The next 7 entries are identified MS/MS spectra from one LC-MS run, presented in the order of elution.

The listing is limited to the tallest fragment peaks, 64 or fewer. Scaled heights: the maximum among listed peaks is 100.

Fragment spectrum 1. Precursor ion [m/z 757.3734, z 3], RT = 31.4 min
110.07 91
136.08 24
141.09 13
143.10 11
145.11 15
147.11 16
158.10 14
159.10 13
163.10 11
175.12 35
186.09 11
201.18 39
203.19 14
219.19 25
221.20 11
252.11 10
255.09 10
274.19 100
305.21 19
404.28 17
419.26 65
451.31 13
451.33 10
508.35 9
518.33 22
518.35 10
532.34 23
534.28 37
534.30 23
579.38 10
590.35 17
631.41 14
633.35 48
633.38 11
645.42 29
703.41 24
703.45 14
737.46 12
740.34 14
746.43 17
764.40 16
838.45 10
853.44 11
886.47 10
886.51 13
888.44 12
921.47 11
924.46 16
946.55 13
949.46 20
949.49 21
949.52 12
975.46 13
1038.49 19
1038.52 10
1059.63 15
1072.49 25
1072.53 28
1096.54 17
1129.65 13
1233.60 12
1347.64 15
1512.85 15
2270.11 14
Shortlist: {"(itraq8)-NVLDGTFM(ox)PSTSFTGGYR": 0.90}
Molecular formula: C93[13C]7H152N25[15N]O32S
Mass error: -0.4 ppm
Intensity explained: 22%
Cleavages seen: 8 of 17
Neutral mass: 2269.098 Da
Peak identities:
110.07 91 unassigned
136.08 24 immonium Y
141.09 13 unassigned
143.10 11 unassigned
145.11 15 unassigned
147.11 16 unassigned
158.10 14 y1-NH3+
159.10 13 unassigned
163.10 11 unassigned
175.12 35 y1+
186.09 11 unassigned
201.18 39 unassigned
203.19 14 unassigned
219.19 25 unassigned
221.20 11 unassigned
252.11 10 unassigned
255.09 10 unassigned
274.19 100 unassigned
305.21 19 intact tag
404.28 17 unassigned
419.26 65 b1+
451.31 13 unassigned
451.33 10 unassigned
508.35 9 unassigned
518.33 22 b2+
518.35 10 unassigned
532.34 23 unassigned
534.28 37 unassigned
534.30 23 unassigned
579.38 10 unassigned
590.35 17 unassigned
631.41 14 b3+
633.35 48 unassigned
633.38 11 unassigned
645.42 29 unassigned
703.41 24 unassigned
703.45 14 unassigned
737.46 12 unassigned
740.34 14 unassigned
746.43 17 b4+
764.40 16 unassigned
838.45 10 unassigned
853.44 11 unassigned
886.47 10 unassigned
886.51 13 b6-H2O+
888.44 12 y8+
921.47 11 unassigned
924.46 16 unassigned
946.55 13 unassigned
949.46 20 unassigned
949.49 21 unassigned
949.52 12 unassigned
975.46 13 y9+
1038.49 19 unassigned
1038.52 10 unassigned
1059.63 15 unassigned
1072.49 25 y10+
1072.53 28 unassigned
1096.54 17 unassigned
1129.65 13 unassigned
1233.60 12 unassigned
1347.64 15 unassigned
1512.85 15 unassigned
2270.11 14 precursor+

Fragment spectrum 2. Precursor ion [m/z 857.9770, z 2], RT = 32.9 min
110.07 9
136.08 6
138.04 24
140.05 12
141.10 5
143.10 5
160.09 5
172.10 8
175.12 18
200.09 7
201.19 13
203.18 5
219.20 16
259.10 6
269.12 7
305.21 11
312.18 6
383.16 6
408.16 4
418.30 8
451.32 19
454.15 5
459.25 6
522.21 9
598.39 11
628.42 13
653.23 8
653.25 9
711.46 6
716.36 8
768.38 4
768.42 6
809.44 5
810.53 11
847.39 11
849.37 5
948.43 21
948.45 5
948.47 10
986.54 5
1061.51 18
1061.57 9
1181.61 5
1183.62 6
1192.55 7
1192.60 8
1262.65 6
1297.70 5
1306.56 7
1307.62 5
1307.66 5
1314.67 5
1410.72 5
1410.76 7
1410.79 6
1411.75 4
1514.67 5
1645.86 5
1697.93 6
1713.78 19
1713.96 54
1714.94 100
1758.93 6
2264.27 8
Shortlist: {"(itraq8)-LNGYGYDNLILR": 0.90}
Molecular formula: C71[13C]7H123N20[15N]O22
Mass error: +2.2 ppm
Intensity explained: 11%
Cleavages seen: 6 of 11
Neutral mass: 1713.939 Da
Peak identities:
110.07 9 unassigned
136.08 6 immonium Y
138.04 24 unassigned
140.05 12 unassigned
141.10 5 unassigned
143.10 5 unassigned
160.09 5 unassigned
172.10 8 unassigned
175.12 18 y1+
200.09 7 unassigned
201.19 13 unassigned
203.18 5 unassigned
219.20 16 unassigned
259.10 6 unassigned
269.12 7 unassigned
305.21 11 intact tag
312.18 6 unassigned
383.16 6 unassigned
408.16 4 unassigned
418.30 8 b1+
451.32 19 unassigned
454.15 5 unassigned
459.25 6 unassigned
522.21 9 unassigned
598.39 11 unassigned
628.42 13 y5+
653.23 8 unassigned
653.25 9 unassigned
711.46 6 unassigned
716.36 8 unassigned
768.38 4 unassigned
768.42 6 unassigned
809.44 5 b5+
810.53 11 unassigned
847.39 11 unassigned
849.37 5 unassigned
948.43 21 unassigned
948.45 5 unassigned
948.47 10 unassigned
986.54 5 unassigned
1061.51 18 unassigned
1061.57 9 unassigned
1181.61 5 unassigned
1183.62 6 y10+
1192.55 7 unassigned
1192.60 8 unassigned
1262.65 6 unassigned
1297.70 5 unassigned
1306.56 7 unassigned
1307.62 5 unassigned
1307.66 5 unassigned
1314.67 5 b9+
1410.72 5 b10-NH3+
1410.76 7 unassigned
1410.79 6 unassigned
1411.75 4 unassigned
1514.67 5 unassigned
1645.86 5 unassigned
1697.93 6 unassigned
1713.78 19 unassigned
1713.96 54 unassigned
1714.94 100 unassigned
1758.93 6 unassigned
2264.27 8 unassigned

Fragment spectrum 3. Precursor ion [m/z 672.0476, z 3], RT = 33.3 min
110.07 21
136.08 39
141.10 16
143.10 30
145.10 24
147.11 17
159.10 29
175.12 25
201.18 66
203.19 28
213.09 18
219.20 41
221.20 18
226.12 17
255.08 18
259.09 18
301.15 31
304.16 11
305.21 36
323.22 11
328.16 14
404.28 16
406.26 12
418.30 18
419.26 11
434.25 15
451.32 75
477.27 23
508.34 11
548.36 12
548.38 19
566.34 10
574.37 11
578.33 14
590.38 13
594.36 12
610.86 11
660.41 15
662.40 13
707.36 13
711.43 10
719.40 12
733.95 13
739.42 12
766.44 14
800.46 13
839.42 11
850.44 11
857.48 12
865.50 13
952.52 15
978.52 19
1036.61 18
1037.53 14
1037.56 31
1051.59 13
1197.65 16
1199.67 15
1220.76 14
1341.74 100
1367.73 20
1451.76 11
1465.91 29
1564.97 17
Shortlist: {"(itraq8)-ISSFPSLPDMSPK(itraq8)": 0.90}
Molecular formula: C77[13C]14H148N20[15N]2O26S
Mass error: +7.1 ppm
Intensity explained: 16%
Cleavages seen: 6 of 12
Neutral mass: 2013.121 Da
Peak identities:
110.07 21 unassigned
136.08 39 unassigned
141.10 16 unassigned
143.10 30 unassigned
145.10 24 unassigned
147.11 17 unassigned
159.10 29 unassigned
175.12 25 unassigned
201.18 66 unassigned
203.19 28 unassigned
213.09 18 unassigned
219.20 41 unassigned
221.20 18 unassigned
226.12 17 unassigned
255.08 18 unassigned
259.09 18 unassigned
301.15 31 unassigned
304.16 11 unassigned
305.21 36 intact tag
323.22 11 unassigned
328.16 14 unassigned
404.28 16 unassigned
406.26 12 unassigned
418.30 18 b1+
419.26 11 unassigned
434.25 15 unassigned
451.32 75 y1+
477.27 23 unassigned
508.34 11 unassigned
548.36 12 unassigned
548.38 19 y2+
566.34 10 unassigned
574.37 11 unassigned
578.33 14 unassigned
590.38 13 unassigned
594.36 12 unassigned
610.86 11 unassigned
660.41 15 unassigned
662.40 13 unassigned
707.36 13 unassigned
711.43 10 unassigned
719.40 12 unassigned
733.95 13 unassigned
739.42 12 b4+
766.44 14 y4+
800.46 13 unassigned
839.42 11 unassigned
850.44 11 unassigned
857.48 12 unassigned
865.50 13 unassigned
952.52 15 unassigned
978.52 19 y6+
1036.61 18 b7+
1037.53 14 unassigned
1037.56 31 unassigned
1051.59 13 unassigned
1197.65 16 unassigned
1199.67 15 unassigned
1220.76 14 unassigned
1341.74 100 unassigned
1367.73 20 unassigned
1451.76 11 unassigned
1465.91 29 unassigned
1564.97 17 unassigned

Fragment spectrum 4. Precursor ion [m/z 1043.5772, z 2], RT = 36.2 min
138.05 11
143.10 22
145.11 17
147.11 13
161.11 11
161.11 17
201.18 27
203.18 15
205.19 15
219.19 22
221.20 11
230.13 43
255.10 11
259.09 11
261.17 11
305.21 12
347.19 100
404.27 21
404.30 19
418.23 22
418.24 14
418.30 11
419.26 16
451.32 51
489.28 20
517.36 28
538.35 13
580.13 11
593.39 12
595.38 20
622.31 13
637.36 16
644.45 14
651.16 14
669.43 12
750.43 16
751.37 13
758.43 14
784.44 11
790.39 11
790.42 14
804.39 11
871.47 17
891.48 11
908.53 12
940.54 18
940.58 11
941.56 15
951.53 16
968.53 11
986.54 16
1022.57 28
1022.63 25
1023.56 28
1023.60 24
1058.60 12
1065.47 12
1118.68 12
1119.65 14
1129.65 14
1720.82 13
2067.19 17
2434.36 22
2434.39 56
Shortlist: {"(itraq8)-FNALTGPIPSDFAK(itraq8)": 0.90}
Molecular formula: C83[13C]14H152N22[15N]2O26
Mass error: -15.4 ppm
Intensity explained: 13%
Cleavages seen: 8 of 13
Neutral mass: 2085.140 Da
Peak identities:
138.05 11 unassigned
143.10 22 unassigned
145.11 17 unassigned
147.11 13 unassigned
161.11 11 unassigned
161.11 17 unassigned
201.18 27 unassigned
203.18 15 unassigned
205.19 15 unassigned
219.19 22 unassigned
221.20 11 unassigned
230.13 43 unassigned
255.10 11 unassigned
259.09 11 unassigned
261.17 11 unassigned
305.21 12 unassigned
347.19 100 unassigned
404.27 21 unassigned
404.30 19 unassigned
418.23 22 unassigned
418.24 14 unassigned
418.30 11 unassigned
419.26 16 unassigned
451.32 51 y1+
489.28 20 unassigned
517.36 28 unassigned
538.35 13 unassigned
580.13 11 unassigned
593.39 12 unassigned
595.38 20 unassigned
622.31 13 unassigned
637.36 16 b3+
644.45 14 unassigned
651.16 14 unassigned
669.43 12 y3+
750.43 16 b4+
751.37 13 unassigned
758.43 14 unassigned
784.44 11 y4+
790.39 11 unassigned
790.42 14 unassigned
804.39 11 unassigned
871.47 17 y5+
891.48 11 b6-NH3+
908.53 12 b6+
940.54 18 unassigned
940.58 11 unassigned
941.56 15 unassigned
951.53 16 unassigned
968.53 11 y6+
986.54 16 unassigned
1022.57 28 unassigned
1022.63 25 unassigned
1023.56 28 unassigned
1023.60 24 unassigned
1058.60 12 unassigned
1065.47 12 unassigned
1118.68 12 unassigned
1119.65 14 unassigned
1129.65 14 unassigned
1720.82 13 unassigned
2067.19 17 unassigned
2434.36 22 unassigned
2434.39 56 unassigned

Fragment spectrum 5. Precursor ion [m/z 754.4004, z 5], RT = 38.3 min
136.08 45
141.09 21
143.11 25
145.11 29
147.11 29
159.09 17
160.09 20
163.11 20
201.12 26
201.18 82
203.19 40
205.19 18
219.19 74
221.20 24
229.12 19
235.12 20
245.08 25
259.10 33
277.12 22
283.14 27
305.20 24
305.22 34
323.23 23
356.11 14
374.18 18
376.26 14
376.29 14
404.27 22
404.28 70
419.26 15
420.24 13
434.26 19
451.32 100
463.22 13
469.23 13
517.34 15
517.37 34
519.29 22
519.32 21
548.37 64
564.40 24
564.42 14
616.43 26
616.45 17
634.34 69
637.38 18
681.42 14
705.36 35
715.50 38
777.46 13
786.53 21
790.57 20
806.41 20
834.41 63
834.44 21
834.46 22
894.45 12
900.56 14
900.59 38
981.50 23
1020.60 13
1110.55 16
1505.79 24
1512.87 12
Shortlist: {"(itraq8)-VDDAEFEENEVYAIDIVTSTGEGK(itraq8)PK(itraq8)": 0.90}
Molecular formula: C145[13C]21H263N38[15N]3O57
Mass error: +2.6 ppm
Intensity explained: 27%
Cleavages seen: 7 of 25
Neutral mass: 3766.966 Da
Peak identities:
136.08 45 immonium Y
141.09 21 unassigned
143.11 25 unassigned
145.11 29 unassigned
147.11 29 unassigned
159.09 17 unassigned
160.09 20 unassigned
163.11 20 unassigned
201.12 26 unassigned
201.18 82 unassigned
203.19 40 unassigned
205.19 18 unassigned
219.19 74 unassigned
221.20 24 unassigned
229.12 19 unassigned
235.12 20 unassigned
245.08 25 unassigned
259.10 33 unassigned
277.12 22 unassigned
283.14 27 unassigned
305.20 24 unassigned
305.22 34 unassigned
323.23 23 unassigned
356.11 14 unassigned
374.18 18 unassigned
376.26 14 unassigned
376.29 14 a1+
404.27 22 unassigned
404.28 70 b1+
419.26 15 unassigned
420.24 13 unassigned
434.26 19 unassigned
451.32 100 y1+
463.22 13 int EVYA
469.23 13 unassigned
517.34 15 unassigned
517.37 34 unassigned
519.29 22 unassigned
519.32 21 unassigned
548.37 64 y2+
564.40 24 unassigned
564.42 14 unassigned
616.43 26 unassigned
616.45 17 unassigned
634.34 69 b3+
637.38 18 unassigned
681.42 14 unassigned
705.36 35 b4+
715.50 38 unassigned
777.46 13 unassigned
786.53 21 unassigned
790.57 20 unassigned
806.41 20 unassigned
834.41 63 b5+
834.44 21 unassigned
834.46 22 unassigned
894.45 12 unassigned
900.56 14 unassigned
900.59 38 unassigned
981.50 23 unassigned
1020.60 13 unassigned
1110.55 16 unassigned
1505.79 24 unassigned
1512.87 12 y9+

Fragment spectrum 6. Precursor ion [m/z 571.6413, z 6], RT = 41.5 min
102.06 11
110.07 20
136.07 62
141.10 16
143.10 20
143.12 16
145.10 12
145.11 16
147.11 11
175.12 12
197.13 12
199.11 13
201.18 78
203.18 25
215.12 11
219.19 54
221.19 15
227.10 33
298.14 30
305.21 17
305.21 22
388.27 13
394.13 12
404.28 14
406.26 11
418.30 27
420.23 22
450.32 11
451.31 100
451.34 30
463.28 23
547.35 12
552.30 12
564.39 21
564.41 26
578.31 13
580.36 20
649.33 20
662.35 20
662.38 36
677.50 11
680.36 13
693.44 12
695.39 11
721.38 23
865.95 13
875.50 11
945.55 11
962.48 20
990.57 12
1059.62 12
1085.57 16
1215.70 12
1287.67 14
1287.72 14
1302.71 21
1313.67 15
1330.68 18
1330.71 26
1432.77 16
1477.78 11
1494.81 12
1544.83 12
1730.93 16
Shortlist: {"(itraq8)-TGYEK(itraq8)DELEGIVYDDVPEALEK(itraq8)": 0.90}
Molecular formula: C132[13C]21H242N33[15N]3O51
Mass error: -0.7 ppm
Intensity explained: 25%
Cleavages seen: 9 of 21
Neutral mass: 3423.804 Da
Peak identities:
102.06 11 immonium E
110.07 20 unassigned
136.07 62 immonium Y
141.10 16 unassigned
143.10 20 unassigned
143.12 16 unassigned
145.10 12 unassigned
145.11 16 unassigned
147.11 11 unassigned
175.12 12 unassigned
197.13 12 unassigned
199.11 13 unassigned
201.18 78 unassigned
203.18 25 unassigned
215.12 11 unassigned
219.19 54 unassigned
221.19 15 unassigned
227.10 33 unassigned
298.14 30 unassigned
305.21 17 unassigned
305.21 22 unassigned
388.27 13 unassigned
394.13 12 int YDD
404.28 14 unassigned
406.26 11 b1+
418.30 27 unassigned
420.23 22 unassigned
450.32 11 unassigned
451.31 100 y1+
451.34 30 unassigned
463.28 23 b2+
547.35 12 unassigned
552.30 12 unassigned
564.39 21 unassigned
564.41 26 unassigned
578.31 13 unassigned
580.36 20 y2+
649.33 20 unassigned
662.35 20 unassigned
662.38 36 unassigned
677.50 11 unassigned
680.36 13 unassigned
693.44 12 y3+
695.39 11 unassigned
721.38 23 unassigned
865.95 13 b10++
875.50 11 y5-H2O+
945.55 11 unassigned
962.48 20 unassigned
990.57 12 y6+
1059.62 12 unassigned
1085.57 16 unassigned
1215.70 12 unassigned
1287.67 14 unassigned
1287.72 14 unassigned
1302.71 21 b6+
1313.67 15 unassigned
1330.68 18 unassigned
1330.71 26 unassigned
1432.77 16 unassigned
1477.78 11 unassigned
1494.81 12 unassigned
1544.83 12 b8+
1730.93 16 unassigned

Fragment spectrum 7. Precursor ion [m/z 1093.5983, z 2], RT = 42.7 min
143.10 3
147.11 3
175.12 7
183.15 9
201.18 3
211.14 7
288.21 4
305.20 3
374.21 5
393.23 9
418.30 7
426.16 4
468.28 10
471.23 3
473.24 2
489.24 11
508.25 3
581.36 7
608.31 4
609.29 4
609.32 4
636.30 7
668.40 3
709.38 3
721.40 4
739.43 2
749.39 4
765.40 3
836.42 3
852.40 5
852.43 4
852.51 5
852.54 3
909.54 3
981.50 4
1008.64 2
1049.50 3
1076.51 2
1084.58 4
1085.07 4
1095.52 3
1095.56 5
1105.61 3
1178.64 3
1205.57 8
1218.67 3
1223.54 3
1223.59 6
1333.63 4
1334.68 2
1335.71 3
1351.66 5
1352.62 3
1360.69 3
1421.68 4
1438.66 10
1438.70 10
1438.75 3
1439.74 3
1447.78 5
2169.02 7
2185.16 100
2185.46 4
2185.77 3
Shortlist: {"(itraq8)-YLSALGVENNQLYELR": 0.90}
Molecular formula: C91[13C]7H156N25[15N]O30
Mass error: +6.2 ppm
Intensity explained: 14%
Cleavages seen: 8 of 15
Neutral mass: 2185.182 Da
Peak identities:
143.10 3 unassigned
147.11 3 unassigned
175.12 7 y1+
183.15 9 unassigned
201.18 3 unassigned
211.14 7 unassigned
288.21 4 y2+
305.20 3 unassigned
374.21 5 unassigned
393.23 9 unassigned
418.30 7 unassigned
426.16 4 unassigned
468.28 10 b1+
471.23 3 unassigned
473.24 2 unassigned
489.24 11 unassigned
508.25 3 unassigned
581.36 7 b2+
608.31 4 unassigned
609.29 4 unassigned
609.32 4 unassigned
636.30 7 unassigned
668.40 3 b3+
709.38 3 unassigned
721.40 4 unassigned
739.43 2 b4+
749.39 4 unassigned
765.40 3 unassigned
836.42 3 unassigned
852.40 5 unassigned
852.43 4 unassigned
852.51 5 b5+
852.54 3 unassigned
909.54 3 b6+
981.50 4 unassigned
1008.64 2 unassigned
1049.50 3 unassigned
1076.51 2 unassigned
1084.58 4 precursor-H2O++
1085.07 4 unassigned
1095.52 3 unassigned
1095.56 5 unassigned
1105.61 3 unassigned
1178.64 3 unassigned
1205.57 8 unassigned
1218.67 3 unassigned
1223.54 3 unassigned
1223.59 6 unassigned
1333.63 4 unassigned
1334.68 2 y11+
1335.71 3 unassigned
1351.66 5 unassigned
1352.62 3 unassigned
1360.69 3 unassigned
1421.68 4 unassigned
1438.66 10 unassigned
1438.70 10 unassigned
1438.75 3 unassigned
1439.74 3 unassigned
1447.78 5 y12+
2169.02 7 unassigned
2185.16 100 unassigned
2185.46 4 unassigned
2185.77 3 unassigned

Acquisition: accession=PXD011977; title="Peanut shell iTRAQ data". Sample origin: Arachis hypogaea. Sample details: run type: fraction series; material: shell; extract: high-pH reversed-phase peptide fraction; itraq channels: mixed treatment conditions. Proteins were proteolysed with trypsin. Acquired on TripleTOF 5600.